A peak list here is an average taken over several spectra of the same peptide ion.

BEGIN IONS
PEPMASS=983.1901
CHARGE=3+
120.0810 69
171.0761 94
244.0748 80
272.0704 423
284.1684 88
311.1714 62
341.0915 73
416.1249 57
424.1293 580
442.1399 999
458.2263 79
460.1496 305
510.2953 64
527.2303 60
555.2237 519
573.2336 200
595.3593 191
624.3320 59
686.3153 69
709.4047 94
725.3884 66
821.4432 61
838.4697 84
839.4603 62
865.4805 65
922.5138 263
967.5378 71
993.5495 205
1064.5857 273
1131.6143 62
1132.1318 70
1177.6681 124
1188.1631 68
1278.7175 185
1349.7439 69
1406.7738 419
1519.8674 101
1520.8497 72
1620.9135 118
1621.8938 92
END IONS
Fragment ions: 284.1684 y2+ | 595.3593 y5+ | 709.4047 y6+ | 865.4805 y8+ | 922.5138 y9+ | 993.5495 y10+ | 1064.5857 y11+ | 1177.6681 y12+ | 1278.7175 y13+ | 1349.7439 y14+ | 1406.7738 y15+ | 1519.8674 y16+ | 1620.9135 y17+ | 967.5378 y20++ | 1131.6143 y23++ | 1188.1631 y24++ | 272.0704 b2+ | 460.1496 b4+ | 573.2336 b5+ | 686.3153 b6+ | 341.0915 b3-H2O+ | 442.1399 b4-H2O+ | 555.2237 b5-H2O+ | 244.0748 a2+ | 311.1714 internal VNP | 458.2263 internal NTIE | 1132.1318 y23++ isotope | 1520.8497 y16+ isotope | 1621.8938 y17+ isotope
ID: QC(+39.99)STLLNTIELATLGATLAAGGVNPLTHK, more likely than not / QC(+39.99)STLINTIELATLGATLAAGGVNPLTHK, less likely

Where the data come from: Organism: Escherichia coli. Fragmentation used: HCD.